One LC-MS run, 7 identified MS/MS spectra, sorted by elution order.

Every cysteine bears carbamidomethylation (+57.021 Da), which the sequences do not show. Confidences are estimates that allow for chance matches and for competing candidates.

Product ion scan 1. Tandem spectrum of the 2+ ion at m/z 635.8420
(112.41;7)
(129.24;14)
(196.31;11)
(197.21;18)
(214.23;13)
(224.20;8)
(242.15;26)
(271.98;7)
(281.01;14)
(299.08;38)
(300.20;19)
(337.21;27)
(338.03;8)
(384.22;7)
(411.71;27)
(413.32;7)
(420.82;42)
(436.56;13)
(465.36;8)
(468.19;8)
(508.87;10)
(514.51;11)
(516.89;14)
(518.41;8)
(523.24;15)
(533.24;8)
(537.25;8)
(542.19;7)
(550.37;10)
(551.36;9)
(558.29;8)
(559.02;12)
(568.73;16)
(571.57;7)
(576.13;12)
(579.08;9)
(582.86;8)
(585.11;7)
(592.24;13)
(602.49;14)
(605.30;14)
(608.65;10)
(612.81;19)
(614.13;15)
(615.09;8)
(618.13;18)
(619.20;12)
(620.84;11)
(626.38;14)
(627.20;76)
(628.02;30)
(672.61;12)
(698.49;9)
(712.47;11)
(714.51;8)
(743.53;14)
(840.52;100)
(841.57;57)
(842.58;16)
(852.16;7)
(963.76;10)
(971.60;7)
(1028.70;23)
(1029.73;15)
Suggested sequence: QLGMPATGRPGGK with an M+1 precursor
Conf.: probable, 90%
Theoretical neutral mass: 1268.6659 Da
Residues the ladder does not order: Q1-L2, T7-G8, R9-K13
Annotation: 840.52 (y9), 627.20 (prec-NH3++), 841.57 (y9 M+1), 420.82 (y9++), 299.08 (b3), 242.15 (b2), 1028.70 (y11), 1029.73 (y11 M+1), 129.24 (y1-H2O), 626.38 (prec-H2O++), 743.53 (y8), 214.23 (a2), 672.61 (y7), 514.51 (y5), 224.20 (b2-H2O), 971.60 (y10), 413.32 (b4-NH3)

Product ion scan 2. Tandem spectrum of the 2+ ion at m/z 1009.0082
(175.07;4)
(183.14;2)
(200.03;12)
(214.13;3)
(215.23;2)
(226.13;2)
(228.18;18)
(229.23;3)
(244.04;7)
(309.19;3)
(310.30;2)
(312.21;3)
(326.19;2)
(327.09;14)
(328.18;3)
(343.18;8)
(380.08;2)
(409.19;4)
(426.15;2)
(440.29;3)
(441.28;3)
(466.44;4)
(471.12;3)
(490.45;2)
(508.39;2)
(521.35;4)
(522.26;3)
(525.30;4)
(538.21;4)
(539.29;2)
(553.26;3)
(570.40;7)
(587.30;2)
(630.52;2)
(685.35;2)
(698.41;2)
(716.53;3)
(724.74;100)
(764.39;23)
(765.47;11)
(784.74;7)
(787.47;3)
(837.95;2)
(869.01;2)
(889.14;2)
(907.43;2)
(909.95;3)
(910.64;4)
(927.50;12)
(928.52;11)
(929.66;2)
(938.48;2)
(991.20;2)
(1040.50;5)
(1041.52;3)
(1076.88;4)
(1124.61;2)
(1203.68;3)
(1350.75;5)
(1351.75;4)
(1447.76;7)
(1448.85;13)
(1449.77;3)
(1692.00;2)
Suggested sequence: NLVNEPPNVLYPEEYAR
Conf.: confident, 99%
Theoretical neutral mass: 2015.9953 Da
Source protein: Probable cytosol aminopeptidase (pepA, A9VXD6)
Location: 185-201
Protein's organism: Methylorubrum extorquens
Residues the ladder does not order: N1-L2, P6-V9, Y11-E13, Y15-A16
Annotation: 724.74 (y12++), 764.39 (y6 or b7), 228.18 (b2), 327.09 (b3), 927.50 (y7), 200.03 (a2), 1447.76 (y12), 1040.50 (y8), 538.21 (y4), 409.19 (y3), 175.07 (y1), 1041.52 (y8 M+1), 553.26 (b5-NH3), 309.19 (b3-H2O), 441.28 (b4)

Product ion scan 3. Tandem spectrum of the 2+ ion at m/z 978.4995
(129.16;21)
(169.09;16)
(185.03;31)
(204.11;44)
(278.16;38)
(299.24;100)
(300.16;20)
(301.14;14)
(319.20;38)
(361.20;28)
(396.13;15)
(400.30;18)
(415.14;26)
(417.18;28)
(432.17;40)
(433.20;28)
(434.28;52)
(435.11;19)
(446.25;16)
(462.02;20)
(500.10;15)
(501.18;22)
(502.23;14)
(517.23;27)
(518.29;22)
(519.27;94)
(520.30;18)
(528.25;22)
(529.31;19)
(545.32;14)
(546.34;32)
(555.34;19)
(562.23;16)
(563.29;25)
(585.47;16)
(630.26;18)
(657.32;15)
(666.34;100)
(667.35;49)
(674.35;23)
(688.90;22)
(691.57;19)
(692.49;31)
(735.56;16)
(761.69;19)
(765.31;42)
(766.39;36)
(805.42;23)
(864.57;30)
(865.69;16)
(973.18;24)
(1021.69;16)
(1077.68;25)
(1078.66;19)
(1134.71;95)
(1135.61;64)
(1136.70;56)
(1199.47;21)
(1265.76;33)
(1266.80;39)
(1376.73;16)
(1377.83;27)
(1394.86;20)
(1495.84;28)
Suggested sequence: LANYTQMGGGVVVFSLDGK
Conf.: confident, 99%
Theoretical neutral mass: 1954.9822 Da
Residues the ladder does not order: L1-A2, G9-V11, G18-K19
Annotation: 299.24 (b3), 666.34 (y6), 1134.71 (y12), 519.27 (y5), 1135.61 (y12 M+1), 434.28 (a4), 667.35 (y6 M+1), 204.11 (y2), 765.31 (y7), 432.17 (y4), 319.20 (y3), 1265.76 (y13), 546.34 (b5-NH3), 185.03 (b2), 864.57 (y8), 415.14 (y4-NH3), 563.29 (b5), 1077.68 (y11), 674.35 (b6-NH3), 805.42 (b7-NH3), 501.18 (y5-H2O), 129.16 (y1-H2O), 462.02 (b4), 691.57 (b6), 1078.66 (y11 M+1), 520.30 (y5 M+1), 865.69 (y8 M+1), 1376.73 (y14-NH3), 545.32 (b5-H2O)

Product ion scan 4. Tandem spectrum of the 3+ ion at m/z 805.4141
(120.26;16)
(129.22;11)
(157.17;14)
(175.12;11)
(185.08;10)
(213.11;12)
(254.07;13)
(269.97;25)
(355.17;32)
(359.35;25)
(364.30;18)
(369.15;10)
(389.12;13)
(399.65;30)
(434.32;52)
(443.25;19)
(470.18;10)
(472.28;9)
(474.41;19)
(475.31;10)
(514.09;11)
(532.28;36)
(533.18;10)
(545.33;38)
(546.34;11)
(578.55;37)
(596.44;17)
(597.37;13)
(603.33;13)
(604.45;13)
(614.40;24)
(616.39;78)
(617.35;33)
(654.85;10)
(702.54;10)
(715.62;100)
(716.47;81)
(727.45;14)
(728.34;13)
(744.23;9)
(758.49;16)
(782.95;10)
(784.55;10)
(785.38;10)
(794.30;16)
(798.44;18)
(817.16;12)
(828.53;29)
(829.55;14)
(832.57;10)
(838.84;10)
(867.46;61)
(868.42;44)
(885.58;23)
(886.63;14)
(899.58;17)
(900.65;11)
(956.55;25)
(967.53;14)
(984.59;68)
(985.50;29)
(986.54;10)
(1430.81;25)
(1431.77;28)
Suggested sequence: RGDSPTLASVPDGFDALVAADLAR
Conf.: confident, 99%
Theoretical neutral mass: 2413.2238 Da
Source protein: Transcription-repair-coupling factor (mfd, A0AAX3WE50)
Location: 35-58
Protein's organism: Methylorubrum extorquens
Residues the ladder does not order: R1-T6, P11-D15, L22-A23
Annotation: 715.62 (y7), 616.39 (y6), 984.59 (b10), 867.46 (b9-H2O), 868.42 (b9-H2O M+1), 545.33 (y5), 617.35 (y6 M+1), 399.65 (b8++), 985.50 (b10 M+1), 828.53 (y8), 1431.77 (y14 M+1), 1430.81 (y14), 956.55 (a10), 359.35 (y3), 614.40 (b6), 885.58 (b9), 443.25 (b9++), 474.41 (y4), 798.44 (b8), 364.30 (b7++), 899.58 (y9), 596.44 (b6-H2O), 758.49 (b15++), 794.30 (b16++), 120.26 (F immonium), 967.53 (b10-NH3), 886.63 (b9 M+1), 157.17 (y1-H2O), 727.45 (b7), 829.55 (y8 M+1), 129.22 (a1), 546.34 (y5 M+1), 175.12 (y1), 900.65 (y9 M+1)

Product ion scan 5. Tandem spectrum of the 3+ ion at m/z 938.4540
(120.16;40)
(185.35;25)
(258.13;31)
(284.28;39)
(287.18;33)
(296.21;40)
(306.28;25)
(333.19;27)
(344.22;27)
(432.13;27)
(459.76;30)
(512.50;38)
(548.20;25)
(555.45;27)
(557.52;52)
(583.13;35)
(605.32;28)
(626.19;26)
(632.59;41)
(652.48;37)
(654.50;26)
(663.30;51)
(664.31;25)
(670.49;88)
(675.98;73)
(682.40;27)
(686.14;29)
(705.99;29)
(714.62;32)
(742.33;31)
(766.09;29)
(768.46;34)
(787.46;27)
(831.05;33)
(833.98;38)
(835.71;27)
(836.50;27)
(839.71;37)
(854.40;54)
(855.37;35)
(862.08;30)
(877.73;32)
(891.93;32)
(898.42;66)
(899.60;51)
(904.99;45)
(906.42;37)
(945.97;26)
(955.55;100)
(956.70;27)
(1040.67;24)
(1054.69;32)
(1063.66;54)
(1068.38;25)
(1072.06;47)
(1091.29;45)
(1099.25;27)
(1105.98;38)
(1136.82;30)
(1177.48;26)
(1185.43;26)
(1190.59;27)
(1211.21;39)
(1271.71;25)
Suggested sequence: LLDTNLPDSQEVESFAVGESYSVTGR
Conf.: probable, 90%
Theoretical neutral mass: 2812.3403 Da
Source protein: Glycogen debranching enzyme (glgX, A0A1S1P9I3)
Location: 684-709
Protein's organism: Methylorubrum extorquens
Residues the ladder does not order: L1-N5, P7-A16, E19-S20, Y21-S22, T24-R26
Annotation: 955.55 (y9), 670.49 (b6), 898.42 (y8), 557.52 (b5), 120.16 (F immonium), 652.48 (b6-H2O), 1054.69 (y10), 956.70 (y9 M+1), 333.19 (y3), 682.40 (y6), 432.13 (y4)

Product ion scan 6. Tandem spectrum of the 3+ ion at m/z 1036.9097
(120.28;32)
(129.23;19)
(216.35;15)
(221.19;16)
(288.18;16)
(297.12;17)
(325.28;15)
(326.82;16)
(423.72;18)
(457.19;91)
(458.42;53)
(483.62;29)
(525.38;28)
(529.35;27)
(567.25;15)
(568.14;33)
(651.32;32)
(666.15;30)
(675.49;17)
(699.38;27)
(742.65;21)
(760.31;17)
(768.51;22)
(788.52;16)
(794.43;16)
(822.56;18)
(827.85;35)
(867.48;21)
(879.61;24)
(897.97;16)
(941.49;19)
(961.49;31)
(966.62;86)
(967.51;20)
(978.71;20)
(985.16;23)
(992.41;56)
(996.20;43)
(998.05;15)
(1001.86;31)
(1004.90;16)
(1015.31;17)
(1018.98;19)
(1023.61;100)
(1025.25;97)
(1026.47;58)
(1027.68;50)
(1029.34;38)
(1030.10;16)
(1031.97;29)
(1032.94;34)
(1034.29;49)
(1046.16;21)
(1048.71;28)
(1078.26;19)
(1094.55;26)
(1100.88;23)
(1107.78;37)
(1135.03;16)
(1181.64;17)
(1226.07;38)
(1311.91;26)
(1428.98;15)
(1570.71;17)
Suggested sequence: LGALKPEAVVVGLTEGFFVSAGPAVLEPGGAR
Conf.: probable, 90%
Theoretical neutral mass: 3107.7019 Da
Source protein: M48 family metalloprotease (KEC54_07755, A0AAX3WM41)
Location: 236-267
Protein's organism: Methylorubrum extorquens
Residues the ladder does not order: L1-V9, V11-G12, L13-V19, P23-V25, L26-E27, P28-R32
Annotation: 1023.61 (y11), 457.19 (y5), 966.62 (y10), 568.14 (b12++), 120.28 (F immonium), 483.62 (b5 or y10++), 699.38 (y7), 1094.55 (y12), 879.61 (b9), 978.71 (b10), 967.51 (y10 M+1), 1181.64 (y13)

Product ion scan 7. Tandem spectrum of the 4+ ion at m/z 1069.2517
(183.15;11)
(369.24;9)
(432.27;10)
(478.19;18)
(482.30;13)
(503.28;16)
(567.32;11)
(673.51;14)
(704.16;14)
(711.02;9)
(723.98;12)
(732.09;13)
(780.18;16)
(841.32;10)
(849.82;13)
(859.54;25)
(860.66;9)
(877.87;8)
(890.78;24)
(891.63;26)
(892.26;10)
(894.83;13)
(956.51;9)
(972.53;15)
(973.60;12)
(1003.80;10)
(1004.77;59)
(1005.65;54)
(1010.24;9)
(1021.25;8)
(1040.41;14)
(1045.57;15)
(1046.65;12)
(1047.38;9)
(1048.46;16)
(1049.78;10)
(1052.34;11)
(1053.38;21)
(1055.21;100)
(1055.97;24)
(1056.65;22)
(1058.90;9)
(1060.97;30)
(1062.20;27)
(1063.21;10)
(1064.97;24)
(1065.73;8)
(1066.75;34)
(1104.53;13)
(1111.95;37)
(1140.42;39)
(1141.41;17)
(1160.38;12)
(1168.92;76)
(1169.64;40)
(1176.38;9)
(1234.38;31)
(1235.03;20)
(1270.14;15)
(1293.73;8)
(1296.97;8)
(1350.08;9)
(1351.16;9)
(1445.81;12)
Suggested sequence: LVEDLCEIMTDGSLCAMGGLTPMPVMSAITNFPEDFRR
Conf.: probable, 90%
Theoretical neutral mass: 4272.9696 Da
Residues the ladder does not order: L1-E7, M9-L14, C15-A16, P22-M23, V25-D35, F36-R38
Annotation: 1055.21 (y18++), 1168.92 (y21++), 1004.77 (y17++), 1140.42 (y20++), 1111.95 (y19++), 1234.38 (y22++), 859.54 (b7), 1064.97 (prec-H2O++++), 890.78 (y15++), 478.19 (y3), 972.53 (b8), 1350.08 (y24++), 860.66 (b7 M+1), 1296.97 (b24++)

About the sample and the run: This one is from Methylorubrum extorquens PA1. Sample details: strain: PA1; material: bacterial cells. The enzyme used for digestion was trypsin. Instrument used: Orbitrap Fusion. Fragmentation used: HCD. Fragments were measured at unit resolution, so match them within 0.5 m/z.